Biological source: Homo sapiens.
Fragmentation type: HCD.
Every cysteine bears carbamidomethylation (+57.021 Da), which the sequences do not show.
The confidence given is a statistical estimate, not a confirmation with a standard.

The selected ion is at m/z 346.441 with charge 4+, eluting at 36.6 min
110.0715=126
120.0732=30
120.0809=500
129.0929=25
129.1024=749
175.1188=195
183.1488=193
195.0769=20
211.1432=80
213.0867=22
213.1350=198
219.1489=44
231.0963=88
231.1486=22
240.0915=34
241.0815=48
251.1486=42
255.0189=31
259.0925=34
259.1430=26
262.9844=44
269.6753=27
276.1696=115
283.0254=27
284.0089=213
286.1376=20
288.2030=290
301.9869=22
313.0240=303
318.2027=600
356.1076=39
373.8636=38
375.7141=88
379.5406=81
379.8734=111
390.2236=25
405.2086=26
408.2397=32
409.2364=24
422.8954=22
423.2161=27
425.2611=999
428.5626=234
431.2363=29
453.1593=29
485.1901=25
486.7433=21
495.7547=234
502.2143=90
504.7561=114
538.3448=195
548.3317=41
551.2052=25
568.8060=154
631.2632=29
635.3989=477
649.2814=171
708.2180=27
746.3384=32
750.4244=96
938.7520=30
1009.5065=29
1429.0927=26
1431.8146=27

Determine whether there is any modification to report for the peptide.
No reportable modification.

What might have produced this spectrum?
VFKEEDPIHLR (99%)

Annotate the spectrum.
110.0715 [immonium H], 120.0809 [immonium F], 175.1188 [y1], 183.1488 [PI-CO internal], 211.1432 [PI internal], 213.0867 [DP internal], 213.1350 [y3 2+], 219.1489 [a2], 231.0963 [EE-CO internal], 241.0815 [EE-H2O internal], 251.1486 [IH internal], 259.0925 [EE internal], 269.6753 [y4 2+], 276.1696 [FK internal], 288.2030 [y2], 318.2027 [y5 2+], 375.7141 [y6 2+], 379.5406 [y9 3+], 379.8734 [y9 3+ iso1], 408.2397 [y3-NH3], 425.2611 [y3], 428.5626 [y10 3+], 431.2363 [y7-H2O 2+], 495.7547 [y8-H2O 2+], 502.2143 [KEED internal], 504.7561 [y8 2+], 538.3448 [y4], 568.8060 [y9 2+], 635.3989 [y5], 750.4244 [y6]